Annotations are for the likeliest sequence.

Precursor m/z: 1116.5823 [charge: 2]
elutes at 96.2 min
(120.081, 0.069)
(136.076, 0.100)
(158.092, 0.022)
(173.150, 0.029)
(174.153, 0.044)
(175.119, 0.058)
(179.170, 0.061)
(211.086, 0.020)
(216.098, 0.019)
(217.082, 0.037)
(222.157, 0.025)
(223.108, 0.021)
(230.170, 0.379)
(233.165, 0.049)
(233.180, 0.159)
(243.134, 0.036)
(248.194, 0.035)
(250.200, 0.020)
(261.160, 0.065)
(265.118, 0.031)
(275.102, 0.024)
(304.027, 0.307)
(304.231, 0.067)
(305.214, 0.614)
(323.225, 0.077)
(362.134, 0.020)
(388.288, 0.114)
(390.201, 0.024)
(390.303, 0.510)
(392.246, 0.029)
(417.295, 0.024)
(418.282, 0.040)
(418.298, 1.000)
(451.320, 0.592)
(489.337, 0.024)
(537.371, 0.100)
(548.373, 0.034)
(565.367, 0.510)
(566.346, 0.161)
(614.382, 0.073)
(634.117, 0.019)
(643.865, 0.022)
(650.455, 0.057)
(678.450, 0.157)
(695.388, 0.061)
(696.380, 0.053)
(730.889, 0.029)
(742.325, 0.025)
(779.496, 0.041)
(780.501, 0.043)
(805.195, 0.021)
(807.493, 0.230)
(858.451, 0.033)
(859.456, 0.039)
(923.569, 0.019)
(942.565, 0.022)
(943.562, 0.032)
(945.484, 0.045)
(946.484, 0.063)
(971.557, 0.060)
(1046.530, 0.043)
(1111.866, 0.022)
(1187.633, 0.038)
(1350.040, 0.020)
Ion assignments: 418.298 b1, 305.214 cleaved tag, 451.320 y1, 390.303 a1, 565.367 b2, 807.493 b4, 566.346 y2, 678.450 b3, 136.076 imm(Y), 537.371 a2, 120.081 imm(F), 261.160 int FL, 695.388 y3, 650.455 a3, 233.165 int FL-CO, 945.484 y5, 1046.530 y6, 779.496 a4, 217.082 int TD, 243.134 int LE, 858.451 y4, 265.118 int YT, 390.201 int FLE
Leading candidate: [TMTpro]-LFLEYTDTSYEDK[TMTpro]
Match confidence: very strong, 99%
Modified residues: a TMTpro tag on the N-terminus and a TMTpro tag on K13
Explained intensity: 67%
Backbone bonds with an ion: 10 of 12
Neutral mass: 2231.150 Da
Order not shown by the fragments: Y5-D7

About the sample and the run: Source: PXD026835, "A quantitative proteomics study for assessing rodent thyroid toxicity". The sample analysed here came from Rattus norvegicus. Recorded for this sample: strain: Wistar (RjHan:WI), male; material: liver; fraction: 1. For digestion, trypsin was used. Fragmentation was carried out by HCD, with Q Exactive HF as the instrument.